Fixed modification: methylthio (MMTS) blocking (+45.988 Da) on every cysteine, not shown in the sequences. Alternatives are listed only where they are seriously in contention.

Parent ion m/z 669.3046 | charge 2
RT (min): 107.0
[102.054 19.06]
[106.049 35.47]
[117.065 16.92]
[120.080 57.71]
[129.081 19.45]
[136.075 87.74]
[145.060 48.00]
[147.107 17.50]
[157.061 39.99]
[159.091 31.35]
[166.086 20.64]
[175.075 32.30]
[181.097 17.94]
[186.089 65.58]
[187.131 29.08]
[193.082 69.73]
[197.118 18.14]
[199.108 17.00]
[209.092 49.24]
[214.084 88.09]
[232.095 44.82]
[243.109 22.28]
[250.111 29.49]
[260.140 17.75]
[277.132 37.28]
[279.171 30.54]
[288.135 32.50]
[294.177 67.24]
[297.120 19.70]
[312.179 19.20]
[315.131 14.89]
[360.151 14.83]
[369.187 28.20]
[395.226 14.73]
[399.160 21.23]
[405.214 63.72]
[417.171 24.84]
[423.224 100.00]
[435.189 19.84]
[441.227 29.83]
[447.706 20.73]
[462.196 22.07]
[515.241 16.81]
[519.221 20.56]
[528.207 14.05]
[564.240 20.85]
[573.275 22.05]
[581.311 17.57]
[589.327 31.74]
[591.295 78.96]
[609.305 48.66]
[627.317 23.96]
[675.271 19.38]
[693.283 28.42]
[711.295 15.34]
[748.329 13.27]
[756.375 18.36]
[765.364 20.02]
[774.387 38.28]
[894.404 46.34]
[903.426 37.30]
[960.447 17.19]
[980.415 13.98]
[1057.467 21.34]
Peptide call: EPITWFEGQGSS
Posterior probability: 0.99
PTMs: none
Bonds covered: 7 of 11
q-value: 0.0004
Observed mass: 1336.595 Da
Termini: one end was not made by the enzyme
Peak assignments:
106.049 y1 +S
193.082 y2 +S
435.189 y5 +GQG
711.295 y7 +FE
441.227 b4
627.317 b5 +W
774.387 b6 +F
903.426 b7 +E
960.447 b8 +G
232.095 y3-H2O
360.151 y4-H2O
417.171 y5-H2O
693.283 y7-H2O
980.415 y9-H2O
209.092 b2-H2O
423.224 b4-H2O
609.305 b5-H2O
756.375 b6-H2O
102.054 a1
199.108 a2
243.109 internal GQG
297.120 internal EGQ-H2O
315.131 internal EGQ
462.196 internal FEGQ
120.080 Imm-F
159.091 Imm-W

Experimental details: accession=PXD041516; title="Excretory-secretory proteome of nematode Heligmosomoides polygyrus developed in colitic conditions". The biological source of the sample is Heligmosomoides polygyrus bakeri. Digested with trypsin. Recorded on LTQ Orbitrap Elite.